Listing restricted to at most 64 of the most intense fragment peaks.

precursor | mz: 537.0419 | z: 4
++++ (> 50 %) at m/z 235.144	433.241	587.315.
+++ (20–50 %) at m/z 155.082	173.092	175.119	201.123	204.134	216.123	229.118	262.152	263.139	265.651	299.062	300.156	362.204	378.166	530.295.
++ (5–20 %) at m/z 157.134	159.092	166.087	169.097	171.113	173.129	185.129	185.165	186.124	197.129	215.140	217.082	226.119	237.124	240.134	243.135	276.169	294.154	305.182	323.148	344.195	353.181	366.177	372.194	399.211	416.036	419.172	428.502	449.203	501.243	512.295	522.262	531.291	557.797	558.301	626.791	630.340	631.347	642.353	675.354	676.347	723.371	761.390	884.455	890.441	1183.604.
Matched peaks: 204.134 y2 +GK, 305.182 y3 +T, 362.204 y4 +G, 433.241 y5 +A, 530.295 y6 +P, 265.651 y6^2+, 587.315 y7 +G, 263.139 b2 +YV, 378.166 b3 +D, 449.203 b4 +A, 522.262 b9^2+, 723.371 b13^2+, 186.124 y2-18, 344.195 y4-18, 173.092 y4-17^2+, 235.144 a2, 155.082 int(GP), 157.134 int(AI-28), 169.097 int(PA), 171.113 int(GI), 173.129 int(TV-28), 185.129 int(AI), 201.123 int(TV), 226.119 int(GPA), 229.118 int(ID), 300.156 int(DAI)
Best candidate: YVDAIDKHTVVFGIGPAGTGK
Conf.: 99%
Modified residues: none | Calculated mass: 2144.1266 Da | Mass error: +5.5 ppm | Cleavages seen: 11 of 20 | Source protein: PhoH-like protein (OGH68_11515, A0ABY6I501) | Residues: 139-159 | Neutral mass: 2144.138 Da | Residues whose order the peaks leave open: Y1-V2, I5-T9, V10-G13, G20-K21

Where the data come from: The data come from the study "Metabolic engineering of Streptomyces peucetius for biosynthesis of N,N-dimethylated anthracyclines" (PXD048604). Sample origin: Streptomyces peucetius subsp. caesius. The sample was digested using trypsin. MS2 spectra: HCD, acquired on Q Exactive HF.